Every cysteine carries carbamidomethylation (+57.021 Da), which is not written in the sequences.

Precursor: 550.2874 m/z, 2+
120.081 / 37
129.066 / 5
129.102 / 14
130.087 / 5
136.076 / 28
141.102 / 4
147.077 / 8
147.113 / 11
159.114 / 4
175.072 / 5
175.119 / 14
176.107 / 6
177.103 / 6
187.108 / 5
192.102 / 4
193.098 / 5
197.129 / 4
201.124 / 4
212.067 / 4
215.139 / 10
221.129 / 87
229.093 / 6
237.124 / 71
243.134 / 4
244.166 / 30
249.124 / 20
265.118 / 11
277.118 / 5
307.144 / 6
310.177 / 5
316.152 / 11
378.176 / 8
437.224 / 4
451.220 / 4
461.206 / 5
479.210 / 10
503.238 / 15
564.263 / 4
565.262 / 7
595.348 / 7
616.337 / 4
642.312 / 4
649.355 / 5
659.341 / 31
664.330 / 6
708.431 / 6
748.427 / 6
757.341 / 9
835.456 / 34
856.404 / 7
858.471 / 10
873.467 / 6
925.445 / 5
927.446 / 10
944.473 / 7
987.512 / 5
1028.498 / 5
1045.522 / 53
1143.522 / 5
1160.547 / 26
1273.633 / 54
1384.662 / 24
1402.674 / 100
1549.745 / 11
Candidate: TYSVEYLPK - 0.99
Modifications: none
Chemical formula: C52H78N10O16
Error: +0.5 ppm
Share of listed intensity explained: 25%
Backbone bonds with an ion: 5 of 8
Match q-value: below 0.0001
Neutral mass: 1098.560 Da
Residues the ladder does not order: T1-Y2, E5-L7
Assignments:
147.11	y1 +K
244.17	y2 +P
649.36	y5 +EYL
748.43	y6 +V
835.46	y7 +S
265.12	b2 +TY
451.22	b4 +SV
856.40	b7 +EYL
129.10	y1-H2O
130.09	y1-NH3
237.12	a2
316.15	SVE internal
136.08	imm Y

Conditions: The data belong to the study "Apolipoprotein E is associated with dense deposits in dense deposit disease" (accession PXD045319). Taxon: Homo sapiens. The sample: material: laser-microdissected glomeruli (FFPE kidney biopsy). Digestion protease: trypsin.